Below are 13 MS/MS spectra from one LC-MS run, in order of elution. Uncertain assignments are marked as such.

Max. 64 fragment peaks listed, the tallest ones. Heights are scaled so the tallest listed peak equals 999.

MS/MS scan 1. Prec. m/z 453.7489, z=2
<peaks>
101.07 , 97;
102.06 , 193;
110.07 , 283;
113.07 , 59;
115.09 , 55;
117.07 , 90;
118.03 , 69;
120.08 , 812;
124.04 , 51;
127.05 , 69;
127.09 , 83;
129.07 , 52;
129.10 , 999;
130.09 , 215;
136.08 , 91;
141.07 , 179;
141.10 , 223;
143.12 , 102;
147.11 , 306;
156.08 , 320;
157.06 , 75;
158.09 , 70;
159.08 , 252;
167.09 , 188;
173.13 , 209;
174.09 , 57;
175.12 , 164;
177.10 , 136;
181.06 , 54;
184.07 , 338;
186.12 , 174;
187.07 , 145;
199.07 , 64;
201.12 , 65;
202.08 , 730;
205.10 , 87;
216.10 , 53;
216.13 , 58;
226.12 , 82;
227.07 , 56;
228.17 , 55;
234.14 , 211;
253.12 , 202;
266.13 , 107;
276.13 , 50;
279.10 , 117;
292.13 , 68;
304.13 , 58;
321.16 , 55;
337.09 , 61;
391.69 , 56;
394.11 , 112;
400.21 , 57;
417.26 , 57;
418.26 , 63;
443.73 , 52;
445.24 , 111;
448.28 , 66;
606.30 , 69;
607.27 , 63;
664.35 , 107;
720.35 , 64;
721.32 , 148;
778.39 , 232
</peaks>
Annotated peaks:
mz,ion
129.10,y1-H2O
147.11,y1
778.39,y7
130.09,y1-NH3
234.14,y2
445.24,prec-NH3++
664.35,y6
226.12,b2-NH3
448.28,y4
216.13,y2-H2O
First choice: KNTDTLSK - high, 85%; none of these - very low, 15%
Error: +1.6 ppm; Peptide ends: one end was not made by the enzyme; Residues the ladder does not order: T3-D4, T5-L6

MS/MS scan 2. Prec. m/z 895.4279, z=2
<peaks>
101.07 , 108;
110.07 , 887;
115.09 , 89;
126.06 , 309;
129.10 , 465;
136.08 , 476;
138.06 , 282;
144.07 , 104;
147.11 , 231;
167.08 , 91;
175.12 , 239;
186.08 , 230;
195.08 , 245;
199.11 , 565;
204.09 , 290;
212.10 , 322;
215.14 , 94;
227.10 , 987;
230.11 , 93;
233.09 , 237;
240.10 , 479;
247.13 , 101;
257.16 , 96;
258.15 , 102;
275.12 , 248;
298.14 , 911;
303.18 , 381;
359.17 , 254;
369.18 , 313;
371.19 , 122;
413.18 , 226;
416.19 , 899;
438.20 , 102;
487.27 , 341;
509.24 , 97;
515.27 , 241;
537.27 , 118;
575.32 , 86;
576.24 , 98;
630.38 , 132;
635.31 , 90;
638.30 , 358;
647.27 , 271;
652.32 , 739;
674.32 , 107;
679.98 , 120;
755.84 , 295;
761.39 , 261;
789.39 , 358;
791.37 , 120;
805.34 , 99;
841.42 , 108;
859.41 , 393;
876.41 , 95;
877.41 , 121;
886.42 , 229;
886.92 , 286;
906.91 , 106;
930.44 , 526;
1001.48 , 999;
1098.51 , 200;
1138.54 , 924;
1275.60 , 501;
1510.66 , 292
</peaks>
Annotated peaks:
mz,ion
1001.48,y11
1138.54,y12
416.19,b4
110.07,imm(H)
652.32,b6
930.44,y10
1275.60,y13
859.41,y9
303.18,y3
789.39,b7
638.30,y13++
487.27,a5
886.92,prec-NH3++
761.39,a7
359.17,b3
275.12,internal HH
515.27,b5
175.12,y1
886.42,prec-H2O++
101.07,imm(Q)
674.32,y7
247.13,internal HH-CO
First choice: (+26)-FGQGVHHAAGQAGNEAGR - high, 90%
Error: +0.5 ppm; Residues the ladder does not order: F1-Q3, G10-Q11, A12-E15, A16-G17

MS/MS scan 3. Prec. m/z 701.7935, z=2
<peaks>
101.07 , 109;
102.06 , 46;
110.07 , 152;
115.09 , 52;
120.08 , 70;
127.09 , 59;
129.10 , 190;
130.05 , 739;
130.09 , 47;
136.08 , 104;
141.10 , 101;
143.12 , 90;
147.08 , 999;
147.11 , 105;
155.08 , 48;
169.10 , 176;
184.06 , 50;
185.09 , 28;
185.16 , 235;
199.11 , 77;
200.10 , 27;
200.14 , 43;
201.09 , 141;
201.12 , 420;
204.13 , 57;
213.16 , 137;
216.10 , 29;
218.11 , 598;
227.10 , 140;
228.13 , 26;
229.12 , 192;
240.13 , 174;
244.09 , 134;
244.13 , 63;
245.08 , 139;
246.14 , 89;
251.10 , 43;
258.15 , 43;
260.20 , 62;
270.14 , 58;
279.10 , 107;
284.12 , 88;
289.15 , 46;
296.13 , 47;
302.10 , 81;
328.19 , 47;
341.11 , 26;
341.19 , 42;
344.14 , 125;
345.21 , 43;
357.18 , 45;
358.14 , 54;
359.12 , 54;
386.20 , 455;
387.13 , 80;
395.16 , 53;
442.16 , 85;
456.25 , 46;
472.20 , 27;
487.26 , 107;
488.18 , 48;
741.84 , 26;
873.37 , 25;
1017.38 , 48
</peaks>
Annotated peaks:
mz,ion
147.08,y1
130.05,y1-NH3
218.11,y2
386.20,y4
201.12,a2
229.12,b2
169.10,internal PA
240.13,internal PAA
201.09,y2-NH3
227.10,internal PE
245.08,internal DE
344.14,b3
101.07,imm(Q)
487.26,y5
141.10,internal PA-CO
284.12,internal EGP
302.10,internal DEG
387.13,internal PEC(cam)
199.11,internal TP
127.09,internal GP-CO
270.14,internal TPA
155.08,internal GP
488.18,internal PEC(cam)T
1017.38,b9
289.15,y3
102.06,imm(E)
200.10,y2-H2O
873.37,y8
First choice: DLDEGPEC(cam)TPAAQ - very high, 99%
Error: +0.4 ppm; Peptide ends: one end was not made by the enzyme; Residues the ladder does not order: D1-L2, E4-G5, P6-C8

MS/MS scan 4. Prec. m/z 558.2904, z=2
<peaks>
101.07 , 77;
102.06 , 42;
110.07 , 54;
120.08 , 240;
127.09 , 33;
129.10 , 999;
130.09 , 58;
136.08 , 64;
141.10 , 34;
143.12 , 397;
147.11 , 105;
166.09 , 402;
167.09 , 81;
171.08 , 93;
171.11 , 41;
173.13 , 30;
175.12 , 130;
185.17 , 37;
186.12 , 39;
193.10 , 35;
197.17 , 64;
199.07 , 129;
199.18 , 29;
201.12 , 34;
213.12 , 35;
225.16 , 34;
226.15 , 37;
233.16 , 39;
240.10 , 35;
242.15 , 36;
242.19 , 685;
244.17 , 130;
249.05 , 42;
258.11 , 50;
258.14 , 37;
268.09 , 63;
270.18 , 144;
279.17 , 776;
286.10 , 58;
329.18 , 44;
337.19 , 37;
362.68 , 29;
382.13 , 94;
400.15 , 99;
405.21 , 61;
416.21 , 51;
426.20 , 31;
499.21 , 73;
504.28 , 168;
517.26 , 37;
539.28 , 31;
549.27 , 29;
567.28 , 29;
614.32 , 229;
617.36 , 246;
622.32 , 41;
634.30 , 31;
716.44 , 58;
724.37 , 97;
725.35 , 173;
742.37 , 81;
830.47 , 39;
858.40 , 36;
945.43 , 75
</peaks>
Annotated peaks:
mz,ion
617.36,y5
504.28,y4
175.12,y1
199.07,b2
400.15,b4
382.13,b4-H2O
171.08,a2
499.21,b5
268.09,b3-H2O
405.21,y3
716.44,y6
286.10,b3
258.11,a3
102.06,imm(E)
830.47,y7
First choice: (+26)-DGSNVIVTER - high, 85%; none of these - very low, 15%
Error: +3.9 ppm; Residues the ladder does not order: D1-G2, T8-E9

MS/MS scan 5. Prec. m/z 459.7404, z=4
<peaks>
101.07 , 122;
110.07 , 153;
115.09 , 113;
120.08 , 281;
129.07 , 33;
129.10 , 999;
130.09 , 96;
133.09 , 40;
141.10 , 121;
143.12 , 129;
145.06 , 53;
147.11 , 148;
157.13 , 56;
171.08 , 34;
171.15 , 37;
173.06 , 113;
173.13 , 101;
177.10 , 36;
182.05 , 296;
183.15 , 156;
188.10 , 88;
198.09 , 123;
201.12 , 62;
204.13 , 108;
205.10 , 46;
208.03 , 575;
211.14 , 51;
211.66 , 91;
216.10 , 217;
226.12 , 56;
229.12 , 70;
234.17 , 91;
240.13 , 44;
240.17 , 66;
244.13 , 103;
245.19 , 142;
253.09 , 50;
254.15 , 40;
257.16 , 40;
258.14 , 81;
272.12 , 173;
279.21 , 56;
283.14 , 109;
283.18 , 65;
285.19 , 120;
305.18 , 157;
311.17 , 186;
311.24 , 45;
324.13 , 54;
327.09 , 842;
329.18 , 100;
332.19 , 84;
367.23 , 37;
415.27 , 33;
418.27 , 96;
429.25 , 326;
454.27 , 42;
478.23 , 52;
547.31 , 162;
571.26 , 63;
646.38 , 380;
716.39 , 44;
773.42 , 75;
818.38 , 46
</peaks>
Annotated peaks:
mz,ion
129.10,a1
429.25,y4
110.07,imm(H)
147.11,y1
101.07,imm(Q)
285.19,b2
283.14,internal QPG
130.09,y1-NH3
332.19,y3
258.14,y2-NH3
571.26,y10++
324.13,internal ADH
478.23,y8++
818.38,y7
257.16,y2-H2O
First choice: (cam)-VKPISLADHC(cam)TQPGQK - very low, 35%; none of these - moderate, 65%

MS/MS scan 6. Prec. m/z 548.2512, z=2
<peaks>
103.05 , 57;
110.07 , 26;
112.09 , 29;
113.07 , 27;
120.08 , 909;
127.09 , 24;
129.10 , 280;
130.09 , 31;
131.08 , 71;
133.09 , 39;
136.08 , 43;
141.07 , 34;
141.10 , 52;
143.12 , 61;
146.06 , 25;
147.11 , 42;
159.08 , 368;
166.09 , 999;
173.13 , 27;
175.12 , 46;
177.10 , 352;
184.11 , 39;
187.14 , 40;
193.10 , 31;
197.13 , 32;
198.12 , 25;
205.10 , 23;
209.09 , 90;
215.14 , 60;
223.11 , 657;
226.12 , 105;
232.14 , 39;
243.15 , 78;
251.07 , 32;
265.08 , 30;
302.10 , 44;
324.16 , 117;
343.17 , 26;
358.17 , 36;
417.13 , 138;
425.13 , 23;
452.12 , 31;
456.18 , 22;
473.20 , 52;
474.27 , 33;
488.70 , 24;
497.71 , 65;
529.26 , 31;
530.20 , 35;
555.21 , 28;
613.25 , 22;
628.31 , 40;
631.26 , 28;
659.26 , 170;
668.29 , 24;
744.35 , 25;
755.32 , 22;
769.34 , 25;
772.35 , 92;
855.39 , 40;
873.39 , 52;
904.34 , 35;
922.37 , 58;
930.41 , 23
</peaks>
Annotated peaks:
mz,ion
166.09,y1
120.08,imm(F)
223.11,y2
159.08,internal TG
659.26,b5
417.13,internal DDE(cam)
324.16,y3
226.12,b2-NH3
772.35,b6
243.15,b2
131.08,internal TG-CO
215.14,internal LT
873.39,b7
473.20,b4
302.10,internal DE(cam)
855.39,b7-H2O
187.14,internal LT-CO
358.17,b3
141.07,internal TG-H2O
197.13,internal LT-H2O
744.35,a6
205.10,y2-H2O
930.41,b8
456.18,b4-NH3
755.32,b6-NH3
First choice: NKDDE(cam)LTGF - moderate, 75%; none of these - very low, 25%

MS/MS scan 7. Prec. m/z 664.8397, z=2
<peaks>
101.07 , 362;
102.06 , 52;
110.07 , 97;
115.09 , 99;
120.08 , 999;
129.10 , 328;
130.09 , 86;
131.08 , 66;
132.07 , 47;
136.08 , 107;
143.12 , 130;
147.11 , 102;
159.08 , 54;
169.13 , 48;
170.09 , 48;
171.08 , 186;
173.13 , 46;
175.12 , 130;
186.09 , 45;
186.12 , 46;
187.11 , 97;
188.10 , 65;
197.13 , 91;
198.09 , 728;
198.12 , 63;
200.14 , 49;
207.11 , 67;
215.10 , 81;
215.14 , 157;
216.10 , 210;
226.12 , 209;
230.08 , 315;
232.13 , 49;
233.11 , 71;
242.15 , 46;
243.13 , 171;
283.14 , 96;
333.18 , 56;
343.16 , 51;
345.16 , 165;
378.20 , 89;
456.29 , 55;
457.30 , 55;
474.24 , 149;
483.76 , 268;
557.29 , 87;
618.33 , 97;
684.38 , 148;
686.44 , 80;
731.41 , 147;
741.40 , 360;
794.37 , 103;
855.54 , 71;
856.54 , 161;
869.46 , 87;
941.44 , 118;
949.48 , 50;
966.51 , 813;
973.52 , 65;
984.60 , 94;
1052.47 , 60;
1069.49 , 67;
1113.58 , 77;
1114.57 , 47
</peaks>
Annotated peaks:
mz,ion
120.08,imm(F)
966.51,y10
198.09,b2-H2O
101.07,a1
741.40,y8
483.76,y10++
216.10,b2
226.12,internal PQ
345.16,b3-H2O
474.24,y5
684.38,y7
175.12,y1
283.14,internal PQG
869.46,y9
557.29,y11++
1113.58,y11
188.10,a2
198.12,internal PQ-CO
949.48,y10-NH3
186.09,internal QG
First choice: (cam)-ASFPQGPIGGANR - moderate, 70%; none of these - very low, 30%

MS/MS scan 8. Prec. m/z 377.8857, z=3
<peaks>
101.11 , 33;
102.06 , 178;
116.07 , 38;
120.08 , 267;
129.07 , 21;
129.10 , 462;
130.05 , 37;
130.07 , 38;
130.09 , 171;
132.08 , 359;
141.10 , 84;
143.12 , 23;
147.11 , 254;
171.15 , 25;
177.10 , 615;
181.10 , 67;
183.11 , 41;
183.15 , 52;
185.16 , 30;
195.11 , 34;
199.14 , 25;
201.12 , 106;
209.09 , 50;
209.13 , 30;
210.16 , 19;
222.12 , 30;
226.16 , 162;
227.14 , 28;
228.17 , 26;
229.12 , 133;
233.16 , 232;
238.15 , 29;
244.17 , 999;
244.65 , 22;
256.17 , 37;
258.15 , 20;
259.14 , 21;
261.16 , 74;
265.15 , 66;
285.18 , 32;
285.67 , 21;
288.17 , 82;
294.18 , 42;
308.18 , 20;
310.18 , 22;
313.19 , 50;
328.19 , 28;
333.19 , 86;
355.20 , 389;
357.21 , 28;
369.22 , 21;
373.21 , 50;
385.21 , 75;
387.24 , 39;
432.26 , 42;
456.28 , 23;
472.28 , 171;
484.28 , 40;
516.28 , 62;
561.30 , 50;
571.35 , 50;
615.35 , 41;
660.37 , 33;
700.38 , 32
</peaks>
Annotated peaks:
mz,ion
244.17,y2
177.10,a1
129.10,y1-H2O
355.20,y3-H2O
120.08,imm(F)
147.11,y1
102.06,imm(E)
472.28,y4
130.09,y1-NH3
226.16,y2-H2O
229.12,internal VE
201.12,internal VE-CO
333.19,b2
561.30,b4
373.21,y3
571.35,y5
432.26,b3
101.11,imm(K)
660.37,b5
700.38,y6
357.21,internal KVE
227.14,y2-NH3
328.19,internal VEV
228.17,internal KV
199.14,internal VV
171.15,internal VV-CO
456.28,internal KVEV
310.18,internal VEV-H2O
First choice: (cam)-FKVEVVEPK - moderate, 75%; none of these - very low, 25%

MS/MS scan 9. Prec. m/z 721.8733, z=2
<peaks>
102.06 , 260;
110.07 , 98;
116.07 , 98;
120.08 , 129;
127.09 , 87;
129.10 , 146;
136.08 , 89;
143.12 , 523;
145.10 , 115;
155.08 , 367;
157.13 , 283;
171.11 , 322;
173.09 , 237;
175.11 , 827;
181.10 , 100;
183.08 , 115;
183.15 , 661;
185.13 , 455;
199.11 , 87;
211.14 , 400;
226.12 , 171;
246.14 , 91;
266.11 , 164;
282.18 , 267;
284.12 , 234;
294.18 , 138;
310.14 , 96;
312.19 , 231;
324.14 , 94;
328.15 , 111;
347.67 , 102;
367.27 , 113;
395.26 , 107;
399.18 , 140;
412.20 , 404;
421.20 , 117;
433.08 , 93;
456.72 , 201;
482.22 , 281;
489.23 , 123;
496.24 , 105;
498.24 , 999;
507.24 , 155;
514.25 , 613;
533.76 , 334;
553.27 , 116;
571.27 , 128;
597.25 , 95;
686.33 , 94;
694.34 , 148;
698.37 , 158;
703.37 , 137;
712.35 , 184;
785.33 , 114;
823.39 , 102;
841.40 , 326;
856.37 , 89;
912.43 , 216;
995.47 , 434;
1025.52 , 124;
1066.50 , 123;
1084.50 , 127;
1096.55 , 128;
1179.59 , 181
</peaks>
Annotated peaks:
mz,ion
175.11,y2
185.13,b2
157.13,a2
282.18,b3
102.06,imm(E)
1179.59,b12-H2O
698.37,b7
1096.55,b11
1025.52,b10
367.27,a4
395.26,b4
246.14,y3
First choice: LAPITSDPTEATAVG - very high, 99%
Error: +1.4 ppm; Peptide ends: one end was not made by the enzyme; Residues the ladder does not order: L1-A2, T5-D7, P8-E10, V14-G15

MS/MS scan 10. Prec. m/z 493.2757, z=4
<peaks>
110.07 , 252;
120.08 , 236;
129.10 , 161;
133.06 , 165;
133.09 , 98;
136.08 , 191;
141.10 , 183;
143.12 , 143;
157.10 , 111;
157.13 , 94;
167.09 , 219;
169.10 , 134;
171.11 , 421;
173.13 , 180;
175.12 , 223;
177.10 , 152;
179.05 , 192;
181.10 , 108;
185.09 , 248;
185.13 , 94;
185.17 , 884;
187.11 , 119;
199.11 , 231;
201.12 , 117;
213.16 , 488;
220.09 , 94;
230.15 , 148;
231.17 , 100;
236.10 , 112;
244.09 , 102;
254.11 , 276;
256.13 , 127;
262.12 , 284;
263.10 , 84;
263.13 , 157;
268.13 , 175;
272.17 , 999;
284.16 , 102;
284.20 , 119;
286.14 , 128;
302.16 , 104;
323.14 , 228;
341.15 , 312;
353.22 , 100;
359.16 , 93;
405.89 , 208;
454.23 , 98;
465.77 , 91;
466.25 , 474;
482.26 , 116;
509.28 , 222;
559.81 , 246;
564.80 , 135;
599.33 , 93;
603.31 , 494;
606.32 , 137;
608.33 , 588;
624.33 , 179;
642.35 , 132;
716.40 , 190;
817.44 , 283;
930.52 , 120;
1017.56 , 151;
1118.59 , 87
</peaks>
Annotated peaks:
mz,ion
272.17,y2
185.17,a2
608.33,y10++
603.31,y4
213.16,b2
466.25,y3
171.11,internal PT-CO
817.44,y6
110.07,imm(H)
185.09,internal PS
559.81,y9++
199.11,internal PT
175.12,y1
509.28,y8++
405.89,y10+++
716.40,y5
141.10,internal AP-CO
173.13,internal SL-CO
268.13,internal PTS-H2O
1017.56,y8
169.10,internal AP
642.35,b7
286.14,internal PTS
256.13,internal APS
930.52,y7
284.20,b3
201.12,internal SL
157.10,internal PS-CO
181.10,internal PT-H2O
302.16,y4++
157.13,internal IA-CO
185.13,internal IA
599.33,b17+++
359.16,internal PSSS
465.77,y7++
First choice: VIAPSSSLPTSLTIHH(cam)PR - moderate, 70%; none of these - very low, 30%

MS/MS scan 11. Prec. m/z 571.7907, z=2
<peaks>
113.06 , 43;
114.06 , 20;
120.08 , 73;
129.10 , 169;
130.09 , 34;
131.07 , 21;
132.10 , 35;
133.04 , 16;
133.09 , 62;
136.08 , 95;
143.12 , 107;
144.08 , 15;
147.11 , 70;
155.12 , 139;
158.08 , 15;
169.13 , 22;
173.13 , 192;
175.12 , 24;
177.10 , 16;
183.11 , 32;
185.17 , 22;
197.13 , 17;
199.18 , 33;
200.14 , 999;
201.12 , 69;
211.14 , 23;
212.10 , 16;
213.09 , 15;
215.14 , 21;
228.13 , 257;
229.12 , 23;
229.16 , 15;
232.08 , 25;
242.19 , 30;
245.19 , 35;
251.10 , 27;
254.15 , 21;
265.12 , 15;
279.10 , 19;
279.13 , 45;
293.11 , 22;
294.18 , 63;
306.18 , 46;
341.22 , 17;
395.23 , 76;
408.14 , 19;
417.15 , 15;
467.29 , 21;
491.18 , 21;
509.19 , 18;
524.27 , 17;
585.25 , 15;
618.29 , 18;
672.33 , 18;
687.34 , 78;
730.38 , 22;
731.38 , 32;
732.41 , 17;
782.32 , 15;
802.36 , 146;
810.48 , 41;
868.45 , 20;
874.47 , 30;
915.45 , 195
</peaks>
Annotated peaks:
mz,ion
200.14,a2
228.13,b2
915.45,y7
129.10,y1-H2O
802.36,y6
136.08,imm(Y)
687.34,y5
395.23,y3
120.08,imm(F)
147.11,y1
201.12,internal ID-CO
294.18,y2
130.09,y1-NH3
251.10,internal DY-CO
229.12,internal ID
293.11,internal YE
279.10,internal DY
408.14,internal DYE
509.19,internal DYET
341.22,b3
524.27,y4
265.12,internal YE-CO
First choice: (cam)-GLIDYETFK - moderate, 65%; none of these - very low, 35%

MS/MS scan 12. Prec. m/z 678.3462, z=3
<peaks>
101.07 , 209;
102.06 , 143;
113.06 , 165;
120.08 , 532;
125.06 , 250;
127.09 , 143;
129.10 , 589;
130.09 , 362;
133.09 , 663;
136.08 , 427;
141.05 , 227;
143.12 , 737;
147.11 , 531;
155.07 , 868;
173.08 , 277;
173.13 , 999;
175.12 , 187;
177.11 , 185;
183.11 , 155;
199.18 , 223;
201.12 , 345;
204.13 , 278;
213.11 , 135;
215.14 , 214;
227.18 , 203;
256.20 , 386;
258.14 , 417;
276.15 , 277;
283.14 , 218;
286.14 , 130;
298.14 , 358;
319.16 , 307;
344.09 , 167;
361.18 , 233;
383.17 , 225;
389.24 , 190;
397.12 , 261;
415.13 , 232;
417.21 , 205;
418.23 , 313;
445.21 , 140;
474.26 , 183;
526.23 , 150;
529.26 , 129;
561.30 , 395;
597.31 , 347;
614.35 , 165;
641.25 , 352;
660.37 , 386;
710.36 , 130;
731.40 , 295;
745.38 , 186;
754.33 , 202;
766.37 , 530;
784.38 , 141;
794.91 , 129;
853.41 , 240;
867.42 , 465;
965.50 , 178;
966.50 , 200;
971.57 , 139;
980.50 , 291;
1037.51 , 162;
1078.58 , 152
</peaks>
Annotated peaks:
mz,ion
173.13,a2
129.10,y1-H2O
147.11,y1
766.37,y6
867.42,y7
136.08,imm(Y)
130.09,y1-NH3
641.25,internal PGQNED
597.31,b6
201.12,b2
418.23,y3
319.16,y2
980.50,y8
283.14,internal PGQ
101.07,imm(Q)
183.11,b2-H2O
526.23,internal PGQNE
102.06,imm(E)
710.36,y12-NH3++
529.26,y4-NH3
First choice: SLPGQNEDLVLTGYQVD(cam)K - low, 40%; none of these - low, 60%

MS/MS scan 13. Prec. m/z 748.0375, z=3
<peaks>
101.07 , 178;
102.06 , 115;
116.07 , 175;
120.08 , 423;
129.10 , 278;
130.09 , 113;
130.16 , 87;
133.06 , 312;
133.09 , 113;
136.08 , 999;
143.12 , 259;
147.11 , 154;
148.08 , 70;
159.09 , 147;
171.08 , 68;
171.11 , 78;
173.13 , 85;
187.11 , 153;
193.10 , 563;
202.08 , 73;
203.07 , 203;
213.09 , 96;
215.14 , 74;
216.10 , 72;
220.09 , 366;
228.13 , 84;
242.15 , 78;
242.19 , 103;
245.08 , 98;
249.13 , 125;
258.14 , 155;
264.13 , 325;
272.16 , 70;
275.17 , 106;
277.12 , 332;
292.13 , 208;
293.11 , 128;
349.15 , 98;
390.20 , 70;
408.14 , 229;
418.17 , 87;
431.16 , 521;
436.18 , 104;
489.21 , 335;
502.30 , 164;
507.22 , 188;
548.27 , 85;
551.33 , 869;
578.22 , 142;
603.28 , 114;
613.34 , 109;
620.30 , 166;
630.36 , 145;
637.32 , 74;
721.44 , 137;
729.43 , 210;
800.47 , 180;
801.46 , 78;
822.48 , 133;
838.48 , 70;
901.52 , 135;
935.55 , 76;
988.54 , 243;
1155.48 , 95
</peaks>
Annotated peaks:
mz,ion
136.08,imm(Y)
193.10,a1
489.21,b5-H2O
264.13,a2
129.10,y1-H2O
143.12,internal AV-CO
988.54,y9
408.14,internal YED
729.43,y6
292.13,b2
507.22,b5
800.47,y7
101.07,imm(Q)
620.30,b6
502.30,y4
258.14,y2-NH3
147.11,y1
187.11,internal VS
630.36,y5
901.52,y8
102.06,imm(E)
130.09,y1-NH3
275.17,y2
436.18,b4
245.08,internal ED
349.15,b3
1155.48,b10
418.17,b4-H2O
228.13,internal VQ
242.15,internal LQ
171.11,internal AV
216.10,internal AGS
272.16,internal SAL
First choice: (cam)-YAGSALQYEDVSTAVQNLQK - moderate, 70%; none of these - very low, 30%

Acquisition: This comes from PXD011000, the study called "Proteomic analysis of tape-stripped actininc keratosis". Organism of origin: Homo sapiens. The sample: material: skin stratum corneum (tape strip); clinical group: actinic keratosis lesion. Digestion of the proteins employed trypsin. Instrument: Q Exactive (fragmentation by HCD).